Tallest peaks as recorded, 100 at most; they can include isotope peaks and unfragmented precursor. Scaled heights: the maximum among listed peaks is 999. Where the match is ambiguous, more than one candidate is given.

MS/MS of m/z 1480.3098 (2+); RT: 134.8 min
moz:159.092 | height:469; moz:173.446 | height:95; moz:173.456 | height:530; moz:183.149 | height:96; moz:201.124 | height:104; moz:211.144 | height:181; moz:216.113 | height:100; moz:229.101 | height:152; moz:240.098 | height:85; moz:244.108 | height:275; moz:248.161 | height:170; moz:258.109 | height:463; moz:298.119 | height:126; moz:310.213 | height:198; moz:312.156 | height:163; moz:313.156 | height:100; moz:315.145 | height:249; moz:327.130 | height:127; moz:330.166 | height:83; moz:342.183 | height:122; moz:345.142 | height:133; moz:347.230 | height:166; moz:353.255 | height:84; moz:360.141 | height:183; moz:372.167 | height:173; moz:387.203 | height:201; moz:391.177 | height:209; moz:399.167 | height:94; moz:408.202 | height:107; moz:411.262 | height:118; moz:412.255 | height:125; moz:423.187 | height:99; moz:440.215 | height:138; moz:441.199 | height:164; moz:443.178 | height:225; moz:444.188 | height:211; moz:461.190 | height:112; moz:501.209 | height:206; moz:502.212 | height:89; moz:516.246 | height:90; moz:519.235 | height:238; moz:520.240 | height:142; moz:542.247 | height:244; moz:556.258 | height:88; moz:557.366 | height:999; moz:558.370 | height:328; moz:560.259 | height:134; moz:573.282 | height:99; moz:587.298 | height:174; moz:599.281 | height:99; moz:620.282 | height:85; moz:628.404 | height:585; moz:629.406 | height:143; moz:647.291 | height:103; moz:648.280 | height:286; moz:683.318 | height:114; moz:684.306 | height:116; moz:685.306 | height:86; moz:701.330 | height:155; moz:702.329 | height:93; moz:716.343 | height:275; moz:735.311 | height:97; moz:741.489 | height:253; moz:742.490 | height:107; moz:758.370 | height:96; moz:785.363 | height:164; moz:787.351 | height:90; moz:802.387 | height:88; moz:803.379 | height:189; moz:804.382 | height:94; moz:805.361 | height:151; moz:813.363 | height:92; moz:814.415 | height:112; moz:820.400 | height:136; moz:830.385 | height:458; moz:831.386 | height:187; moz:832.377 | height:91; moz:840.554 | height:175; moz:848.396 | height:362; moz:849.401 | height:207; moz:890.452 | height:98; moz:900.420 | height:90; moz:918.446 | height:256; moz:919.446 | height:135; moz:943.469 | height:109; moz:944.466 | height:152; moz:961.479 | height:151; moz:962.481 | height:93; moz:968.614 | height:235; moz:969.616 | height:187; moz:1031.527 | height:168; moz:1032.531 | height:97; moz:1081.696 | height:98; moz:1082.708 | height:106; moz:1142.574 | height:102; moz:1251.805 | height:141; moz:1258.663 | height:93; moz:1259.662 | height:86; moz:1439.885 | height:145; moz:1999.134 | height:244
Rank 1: FGWQESLIPMMTVSTGIIGAVIAPLVTK (prob. 99%)
Modified residues: none | Molecular formula: C137H223N31O37S2 | Precursor error: +3.0 ppm | Bond coverage: 16 of 27 | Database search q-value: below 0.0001 | Precursor neutral mass: 2958.605 Da | Order taken from the database: F1-W3, P9-V13, S14-T15, G16-I17, G19-A20, P24-L25, T27-K28
Fragment annotation: 248.161 y_2, 347.230 y_3, 557.366 y_5, 628.404 y_6, 741.489 y_7, 840.554 y_8, 968.614 y_10, 1081.696 y_11, 1251.805 y_13, 1439.885 y_15, 1999.134 y_20, 391.177 b_3, 519.235 b_4, 648.280 b_5, 735.311 b_6, 848.396 b_7, 961.479 b_8, 830.385 b_7-H2O, 943.469 b_8-H2O, 620.282 a_5, 820.400 a_7, 310.213 PLV internal, 312.156 ESL-H2O internal, 327.130 QES-H2O internal, 330.166 ESL internal, 342.183 IPM internal, 345.142 QES internal, 360.141 PMM internal, 372.167 GWQ internal, 411.262 SLIP internal, 444.188 WQE internal, 461.190 PMMT internal, 501.209 GWQE internal, 560.259 PMMTV internal, 647.291 PMMTVS internal, 159.092 imm. W, 502.212 GWQE internal isotope, 520.240 b_4 isotope, 558.370 y_5 isotope, 629.406 y_6 isotope, 742.490 y_7 isotope, 831.386 b_7-H2O isotope, 849.401 b_7 isotope, 962.481 b_8 isotope, 969.616 y_10 isotope, 1082.708 y_11 isotope

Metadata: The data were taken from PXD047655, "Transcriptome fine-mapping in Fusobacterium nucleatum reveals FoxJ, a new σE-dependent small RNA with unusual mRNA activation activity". Sampled organism(s): Fusobacterium nucleatum subsp. nucleatum ATCC 23726. The peptides result from digestion with trypsin. Data were collected with HCD fragmentation on Orbitrap Fusion.